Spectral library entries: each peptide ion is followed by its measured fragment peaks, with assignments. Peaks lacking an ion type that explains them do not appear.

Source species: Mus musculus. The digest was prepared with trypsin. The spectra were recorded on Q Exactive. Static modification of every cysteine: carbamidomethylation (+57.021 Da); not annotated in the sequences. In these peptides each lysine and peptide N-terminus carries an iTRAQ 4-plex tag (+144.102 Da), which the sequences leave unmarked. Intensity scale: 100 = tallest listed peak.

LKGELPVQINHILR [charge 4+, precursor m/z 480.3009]
101.0710	10	imm. Q
110.0710	18	imm. H
169.1340	11	internal PV-CO
175.1190	18	y1
197.1290	8	internal PV
252.1090	7	internal NH
269.6770	10	y4^2
288.2030	15	y2
325.1870	6	internal PVQ
358.7310	64	b4^2
365.1930	8	internal INH
401.2840	25	y3
415.2730	100	b5^2
463.7990	34	b6^2
513.3340	16	b7^2
538.3460	22	y4
572.3530	8	internal KGEL
577.3630	8	b8^2
635.3630	8	y5-NH3
652.3890	28	y5
716.4560	18	b4
765.4740	16	y6
829.5400	29	b5
876.5070	9	y7-NH3
893.5320	10	y7
1025.6620	6	b7
Confidence: 0.99

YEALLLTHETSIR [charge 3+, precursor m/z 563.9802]
110.0710	53	imm. H
136.0760	8	imm. Y
145.1080	15	cleaved tag
158.0930	6	y1-NH3
175.1190	33	y1
239.1140	14	internal TH
267.1090	10	internal HE
271.1760	6	y2-NH3
308.1730	9	b1
368.1570	6	internal THE
371.6960	26	y6^2
375.2350	6	y3
422.2200	7	y7^2
437.2150	14	b2
458.2730	7	y4-H2O
476.2830	39	y4
480.2580	6	a3
508.2530	94	b3
587.3160	9	y5-H2O
593.3420	17	a4
605.3260	59	y5
621.3370	100	b4
716.4150	5	b5-H2O
734.4220	39	b5
742.3850	40	y6
843.4330	37	y7
847.5060	5	b6
956.5160	15	y8
1069.5990	5	y9
Confidence: 0.99